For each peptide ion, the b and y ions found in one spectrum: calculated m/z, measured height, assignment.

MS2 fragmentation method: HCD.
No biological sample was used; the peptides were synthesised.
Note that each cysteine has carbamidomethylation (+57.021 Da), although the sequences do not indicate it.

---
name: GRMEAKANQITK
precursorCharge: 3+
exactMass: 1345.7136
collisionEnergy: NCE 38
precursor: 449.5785
Mz: [147.1128, 173.0888, 214.1299, 248.1605, 345.1703, 361.2445, 372.6947, 429.7162, 474.2129, 489.3031, 493.7455, 545.2501, 603.3461, 673.3450, 674.3832, 744.3821, 802.4781, 858.4250, 986.4836]
height: [40.1, 2.1, 19.3, 38.4, 13.9, 12.6, 17.6, 16.7, 100.0, 3.6, 16.5, 74.3, 13.8, 27.1, 31.5, 10.7, 2.7, 5.7, 3.4]
label: ["y1", "b3++", "b2", "y2", "b3", "y3", "b7++", "b8++", "b4", "y4", "b9++", "b5", "y5", "b6", "y6", "b7", "y7", "b8", "b9"]

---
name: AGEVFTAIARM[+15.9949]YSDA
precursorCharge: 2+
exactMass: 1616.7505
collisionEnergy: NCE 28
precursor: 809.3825
Mz: [129.0659, 205.0819, 258.1085, 292.1139, 357.1768, 455.1772, 504.2453, 582.2975, 602.2126, 605.2930, 631.2977, 663.8292, 676.3301, 707.3452, 758.3138, 764.8586, 789.4141, 829.3509, 860.4512, 942.4349, 1013.4720, 1016.5524, 1114.5198, 1163.5878, 1261.5881, 1326.6511, 1360.6566, 1413.6831]
height: [14.5, 9.6, 100.0, 9.6, 56.0, 6.4, 20.4, 12.2, 5.0, 15.9, 7.2, 4.4, 25.0, 6.7, 34.8, 11.2, 12.8, 66.6, 5.8, 60.6, 56.6, 16.1, 80.3, 12.1, 75.0, 13.7, 8.5, 4.7]
label: ["b2", "y2", "b3", "y3", "b4", "y4", "b5", "b11++", "y5", "b6", "y11++", "b12++", "b7", "b13++", "y6", "b14++", "b8", "y7", "b9", "y8", "y9", "b10", "y10", "b11", "y11", "b12", "y12", "b13"]

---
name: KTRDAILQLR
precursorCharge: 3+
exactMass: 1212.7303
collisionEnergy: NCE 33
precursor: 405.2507
Mz: [175.1190, 251.1426, 265.1765, 286.6612, 288.2030, 343.2032, 386.2510, 399.7452, 416.2616, 492.8011, 501.2780, 529.3456, 543.3250, 572.3151, 642.4297, 685.3992, 713.4669, 828.4938]
height: [31.2, 3.8, 2.3, 5.2, 22.0, 3.9, 3.9, 0.9, 63.7, 7.5, 4.6, 89.2, 100.0, 16.4, 7.7, 13.7, 10.6, 6.9]
label: ["y1", "b4++", "y4++", "b5++", "y2", "b6++", "b3", "b7++", "y3", "y8++", "b4", "y4", "y9++", "b5", "y5", "b6", "y6", "y7"]

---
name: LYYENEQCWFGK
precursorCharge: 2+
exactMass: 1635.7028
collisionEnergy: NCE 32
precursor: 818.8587
Mz: [147.1128, 204.1343, 277.1547, 351.2027, 440.2180, 534.7320, 537.2820, 569.2606, 599.2533, 680.7850, 683.3035, 697.3126, 825.3712, 940.4047, 954.4138, 1068.4568, 1100.4353, 1197.4994, 1360.5626, 1523.6260]
height: [13.6, 78.3, 100.0, 69.8, 12.4, 1.0, 45.8, 4.1, 1.3, 1.4, 1.4, 48.8, 27.7, 1.7, 21.1, 48.6, 1.1, 37.4, 41.2, 4.7]
label: ["y1", "y2", "b2", "y3", "b3", "y8++", "y4", "b4", "y9++", "y10++", "b5", "y5", "y6", "b7", "y7", "y8", "b8", "y9", "y10", "y11"]

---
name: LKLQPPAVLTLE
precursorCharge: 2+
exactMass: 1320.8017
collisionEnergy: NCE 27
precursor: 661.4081
Mz: [148.0604, 242.1863, 261.1445, 362.1922, 424.2737, 475.2762, 480.8157, 483.3289, 531.3395, 587.8815, 748.4716, 839.4873, 847.5400, 960.6241, 1061.6718, 1174.7559]
height: [28.9, 11.8, 54.8, 16.9, 3.5, 10.3, 4.7, 48.6, 37.3, 10.7, 12.3, 100.0, 36.4, 47.3, 55.4, 6.3]
label: ["y1", "b2", "y2", "y3", "b8++", "y4", "b9++", "b4", "b10++", "b11++", "b7", "y8", "b8", "b9", "b10", "b11"]

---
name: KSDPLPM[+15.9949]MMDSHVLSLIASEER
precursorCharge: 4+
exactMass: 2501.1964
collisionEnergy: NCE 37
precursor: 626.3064
Mz: [175.1190, 304.1616, 331.1612, 428.2140, 433.2041, 520.2361, 541.2980, 591.2733, 622.2916, 693.7961, 704.3574, 743.3304, 843.3884, 904.4734, 1017.5575, 1116.6259]
height: [46.3, 19.9, 20.7, 7.7, 8.8, 58.7, 55.7, 100.0, 7.1, 26.7, 25.4, 11.9, 8.7, 21.9, 22.7, 8.3]
label: ["y1", "y2", "b3", "b4", "y3", "y4", "b5", "y5", "y16+++", "b12++", "y6", "b13++", "b15++", "y8", "y9", "y10"]

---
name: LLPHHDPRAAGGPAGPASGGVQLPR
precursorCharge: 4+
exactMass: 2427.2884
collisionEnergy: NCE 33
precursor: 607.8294
Mz: [175.1190, 227.1754, 257.1608, 272.1717, 306.6950, 363.7165, 385.2558, 407.2325, 440.5704, 461.2871, 464.2495, 483.2566, 491.2774, 513.3143, 519.7881, 598.3460, 611.8256, 660.3520, 660.8546, 669.4042, 695.8705, 696.3731, 702.3631, 713.3729, 724.3813, 726.4257, 772.9077, 808.4262, 813.4577, 851.9423, 858.4686, 880.4530, 884.4948, 908.9637, 958.4979, 981.5476, 1038.5691]
height: [4.6, 5.3, 1.3, 16.3, 1.8, 1.0, 13.3, 2.8, 1.1, 3.7, 2.9, 3.2, 10.2, 34.0, 1.4, 2.3, 53.0, 1.3, 2.0, 23.3, 15.1, 12.0, 1.5, 32.9, 100.0, 49.0, 1.2, 8.3, 55.0, 0.9, 1.5, 1.2, 21.3, 6.1, 1.6, 3.2, 1.9]
label: ["y1", "b2", "y4++", "y2", "y5++", "y7++", "y3", "y8++", "b13+++", "b4", "b14+++", "b15+++", "y10++", "y4", "y11++", "b5", "b12++", "b13++", "y15++", "y6", "b14++", "y16++", "y22+++", "b6", "b15++", "y7", "b16++", "b17++", "y8", "b18++", "y19++", "b19++", "y9", "b20++", "b21++", "y10", "y11"]

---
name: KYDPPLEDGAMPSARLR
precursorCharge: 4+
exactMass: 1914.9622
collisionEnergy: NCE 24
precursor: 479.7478
Mz: [175.1190, 288.2030, 301.1526, 350.2166, 407.1925, 415.7369, 451.2555, 479.7662, 503.9329, 504.2453, 537.2797, 601.2980, 601.8010, 658.3430, 714.3821]
height: [4.1, 3.1, 3.7, 6.5, 3.1, 3.6, 3.4, 100.0, 2.3, 14.3, 22.9, 4.3, 18.0, 3.5, 8.1]
label: ["y1", "y2", "b5++", "y6++", "b3", "y7++", "y8++", "y9++", "y14+++", "b4", "y10++", "b5", "y11++", "y12++", "b6"]

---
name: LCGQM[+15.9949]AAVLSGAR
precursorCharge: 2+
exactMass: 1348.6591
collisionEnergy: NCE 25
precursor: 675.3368
Mz: [175.1190, 274.1220, 303.1775, 331.1435, 390.2096, 446.2395, 459.2020, 503.2936, 510.2688, 538.7795, 602.3621, 606.2374, 618.7948, 673.3992, 677.2745, 744.4363, 748.3116, 847.3801, 891.4717, 960.4641, 1019.5302, 1047.4962, 1076.5518]
height: [5.7, 55.3, 15.1, 5.3, 29.5, 1.8, 12.9, 44.3, 2.6, 12.3, 35.0, 10.4, 82.4, 36.2, 6.6, 43.5, 10.2, 17.5, 43.1, 7.2, 9.4, 2.7, 100.0]
label: ["y1", "b2", "y3", "b3", "y4", "y9++", "b4", "y5", "y10++", "y11++", "y6", "b5", "y12++", "y7", "b6", "y8", "b7", "b8", "y9", "b9", "y10", "b10", "y11"]

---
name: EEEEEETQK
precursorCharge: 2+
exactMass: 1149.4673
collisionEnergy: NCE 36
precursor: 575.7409
Mz: [147.1128, 259.0925, 275.1714, 376.2191, 388.1351, 505.2617, 634.3043, 763.3469, 892.3894]
height: [41.1, 100.0, 28.1, 91.5, 18.5, 54.4, 74.8, 55.8, 56.5]
label: ["y1", "b2", "y2", "y3", "b3", "y4", "y5", "y6", "y7"]

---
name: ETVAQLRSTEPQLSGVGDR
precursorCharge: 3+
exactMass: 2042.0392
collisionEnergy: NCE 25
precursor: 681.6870
Mz: [175.1190, 231.0975, 330.1660, 347.1674, 352.1903, 401.2031, 416.2196, 446.2358, 464.7460, 503.2572, 529.2617, 529.2673, 558.2882, 590.2892, 606.8146, 670.8439, 701.3577, 703.3734, 727.3859, 757.8997, 770.9019, 821.9290, 831.4319, 848.9468, 857.4476, 885.4789, 906.9818, 928.4847, 957.5056, 986.5266, 1057.5272, 1115.5691, 1340.6804]
height: [5.9, 8.9, 5.7, 7.0, 1.6, 5.2, 1.3, 3.4, 100.0, 23.4, 3.8, 3.8, 4.2, 50.3, 2.3, 8.7, 11.9, 31.0, 5.0, 18.6, 2.5, 14.9, 7.0, 5.0, 32.2, 3.8, 25.3, 27.0, 1.8, 3.2, 2.5, 24.3, 1.8]
label: ["y1", "b2", "b3", "y3", "y7++", "b4", "y8++", "y4", "y9++", "y5", "b5", "y10++", "b10++", "y6", "b11++", "b12++", "y13++", "y7", "b13++", "y14++", "b14++", "y15++", "y8", "b16++", "y16++", "b8", "y17++", "y9", "y18++", "b9", "y10", "b10", "b12"]